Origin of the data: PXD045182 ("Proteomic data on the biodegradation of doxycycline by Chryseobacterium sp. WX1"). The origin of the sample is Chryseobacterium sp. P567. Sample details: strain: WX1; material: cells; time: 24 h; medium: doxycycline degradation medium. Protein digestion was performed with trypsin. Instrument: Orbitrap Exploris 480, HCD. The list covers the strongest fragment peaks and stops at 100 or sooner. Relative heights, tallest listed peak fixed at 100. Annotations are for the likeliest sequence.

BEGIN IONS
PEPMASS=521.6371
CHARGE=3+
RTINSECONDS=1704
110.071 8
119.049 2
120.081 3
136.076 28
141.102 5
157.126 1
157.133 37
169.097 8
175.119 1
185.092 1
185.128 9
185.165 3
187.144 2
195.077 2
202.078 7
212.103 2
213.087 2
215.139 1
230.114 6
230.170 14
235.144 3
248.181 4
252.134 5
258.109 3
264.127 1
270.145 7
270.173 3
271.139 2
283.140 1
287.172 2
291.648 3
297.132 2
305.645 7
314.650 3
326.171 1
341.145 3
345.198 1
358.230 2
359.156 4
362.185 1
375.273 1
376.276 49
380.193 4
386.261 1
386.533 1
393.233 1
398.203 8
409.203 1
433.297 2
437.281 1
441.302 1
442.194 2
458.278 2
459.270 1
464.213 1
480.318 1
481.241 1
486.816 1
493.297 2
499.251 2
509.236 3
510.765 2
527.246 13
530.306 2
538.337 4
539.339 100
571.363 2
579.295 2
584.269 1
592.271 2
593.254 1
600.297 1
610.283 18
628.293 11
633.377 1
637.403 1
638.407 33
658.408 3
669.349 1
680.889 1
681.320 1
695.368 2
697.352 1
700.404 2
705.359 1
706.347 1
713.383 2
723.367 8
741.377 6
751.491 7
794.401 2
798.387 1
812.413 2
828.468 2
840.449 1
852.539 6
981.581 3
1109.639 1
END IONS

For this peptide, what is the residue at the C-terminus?
K, that is, lysine.

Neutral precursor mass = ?
M = (m/z − 1.00728) × 3 = 1561.889 Da.

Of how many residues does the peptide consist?
Length: 12 residues.

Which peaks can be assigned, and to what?
- y1, 376.276
- y2, 539.339
- y2^2+, 270.173
- y3, 638.407
- y4, 751.491
- y5, 852.539
- y6, 981.581
- y7, 1109.639
- b2, 185.128
- b8, 812.413
- y10-18^2+, 680.889
- b8-18, 794.401
- a2, 157.133
- int PA-28, 141.102
- int PA, 169.097
- int TL-28, 187.144
- int TQ-18, 212.103
- int TL, 215.139
- int TQ, 230.114
- int PAT-18, 252.134
- int QE, 258.109
- int PAT, 270.145
- int TQE-18, 341.145
- int TQE, 359.156
- int PATQ, 398.203
- int PATQE, 527.246
- int PATQET, 628.293
- imm(Y), 136.076
- whole tag, 230.170

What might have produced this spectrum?
ALPATQETLVYK(+229.16)
Assignment confidence: almost certain, 99%
Could also be: n/a